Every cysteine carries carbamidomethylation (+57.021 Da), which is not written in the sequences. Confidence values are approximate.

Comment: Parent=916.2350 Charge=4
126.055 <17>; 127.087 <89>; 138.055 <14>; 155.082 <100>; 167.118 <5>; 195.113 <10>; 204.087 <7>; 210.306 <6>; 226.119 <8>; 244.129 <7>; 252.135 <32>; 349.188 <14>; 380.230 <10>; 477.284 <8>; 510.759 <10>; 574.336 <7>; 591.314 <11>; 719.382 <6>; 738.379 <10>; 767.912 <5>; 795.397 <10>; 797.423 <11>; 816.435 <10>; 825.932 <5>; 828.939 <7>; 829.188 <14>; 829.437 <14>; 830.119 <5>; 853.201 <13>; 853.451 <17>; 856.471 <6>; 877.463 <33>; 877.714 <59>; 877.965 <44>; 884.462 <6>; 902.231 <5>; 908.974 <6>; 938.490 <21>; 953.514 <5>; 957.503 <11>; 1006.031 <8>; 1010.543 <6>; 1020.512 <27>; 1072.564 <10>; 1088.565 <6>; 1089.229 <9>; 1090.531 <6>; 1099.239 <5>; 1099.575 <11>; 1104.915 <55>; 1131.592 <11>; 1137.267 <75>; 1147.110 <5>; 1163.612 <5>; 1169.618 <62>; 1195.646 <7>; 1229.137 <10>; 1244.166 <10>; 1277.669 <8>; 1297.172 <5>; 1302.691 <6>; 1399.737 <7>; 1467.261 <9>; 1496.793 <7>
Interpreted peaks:
mz,ion
738.379,y7
795.397,y8 +G
1020.512,y10 +PQ
510.759,y10++
1302.691,y13 +PGK
1399.737,y14 +P
1496.793,y15 +P
797.423,y16++ +P
825.932,y17++ +G
938.490,y19++ +PQ
1229.137,y25++
1277.669,y26++ +P
884.462,y27+++ +P
1467.261,y30++ +PQG
1072.564,y33+++ +PGK
1104.915,y34+++ +P
1137.267,y35+++ +P
853.201,y35++++
1169.618,y36+++ +P
877.463,y36++++
155.082,b2 +GP
252.135,b3 +P
349.188,b4 +P
953.514,b10
1010.543,b11 +G
1006.031,b21++
1131.592,b24++ +GPP
244.129,y2-H2O
127.087,a2
167.118,int. PP-CO
195.113,int. PP
226.119,int. PQ
380.230,int. PPGK
477.284,int. PPPGK
574.336,int. PPPPGK
853.451,y35++++ 13C
877.714,y36++++ 13C
877.965,y36++++ 13C2
Suggested sequence: GPPPPPGKPQGPPPQGGNKPQGPPPPGKPQGPPPQGDK isolated at M+1 - high, 90%
Explained intensity: 80%
Residues whose order the peaks leave open: G1-P2, P6-K8, P9-Q10, P14-K19, P20-Q21, P26-K28, P29-Q30, P32-K38

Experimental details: Organism of origin: Homo sapiens. Sample conditions: material: stimulated saliva; extract: LysC and trypsin digest; method: nano-LC C18 reversed phase, Q Exactive HF, top12 DDA HCD. Dissociation method: HCD.